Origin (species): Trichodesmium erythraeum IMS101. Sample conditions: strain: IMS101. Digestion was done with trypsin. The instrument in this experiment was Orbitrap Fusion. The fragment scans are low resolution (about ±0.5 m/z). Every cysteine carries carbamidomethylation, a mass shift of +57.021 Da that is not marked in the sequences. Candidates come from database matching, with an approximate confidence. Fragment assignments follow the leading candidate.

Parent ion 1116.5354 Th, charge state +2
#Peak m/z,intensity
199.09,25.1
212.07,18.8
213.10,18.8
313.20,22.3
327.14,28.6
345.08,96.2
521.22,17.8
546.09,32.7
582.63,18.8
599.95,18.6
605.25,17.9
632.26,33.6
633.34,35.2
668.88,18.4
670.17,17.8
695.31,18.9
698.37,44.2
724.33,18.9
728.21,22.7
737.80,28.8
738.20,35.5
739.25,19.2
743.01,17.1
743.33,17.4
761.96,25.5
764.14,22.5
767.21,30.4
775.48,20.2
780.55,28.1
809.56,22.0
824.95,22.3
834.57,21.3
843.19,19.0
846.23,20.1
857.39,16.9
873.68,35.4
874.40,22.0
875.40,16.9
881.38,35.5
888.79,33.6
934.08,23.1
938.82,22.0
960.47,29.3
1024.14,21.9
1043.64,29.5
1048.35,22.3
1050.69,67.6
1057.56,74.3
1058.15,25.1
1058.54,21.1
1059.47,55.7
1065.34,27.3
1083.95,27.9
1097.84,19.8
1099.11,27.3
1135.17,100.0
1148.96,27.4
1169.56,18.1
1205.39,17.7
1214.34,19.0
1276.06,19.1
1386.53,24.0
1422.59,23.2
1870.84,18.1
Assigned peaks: 327.14: y3-H2O+ or b3-H2O+, 345.08: b3+ or y3+, 632.26: y6+, 728.21: b7-NH3+, 743.33: y7-NH3+, 846.23: b8+, 960.47: y9+, 1057.56: y10+, 1386.53: y13+, 1870.84: y18-NH3+ or b18-NH3+
Peptide matches:
1. ETNPTSDTSNQPSIQSSLPTK (prob. 0.90)
Calculated monoisotopic mass: 2231.0553 Da
Error: +0.4 ppm
Explained intensity: 20%
Cleavages seen: 4 of 20
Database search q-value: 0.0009
Protein: Uncharacterized protein (Tery_2613, Q111L6)
Position in protein: 3-23
Taxon: Trichodesmium erythraeum
Cleavage: one end was not made by the enzyme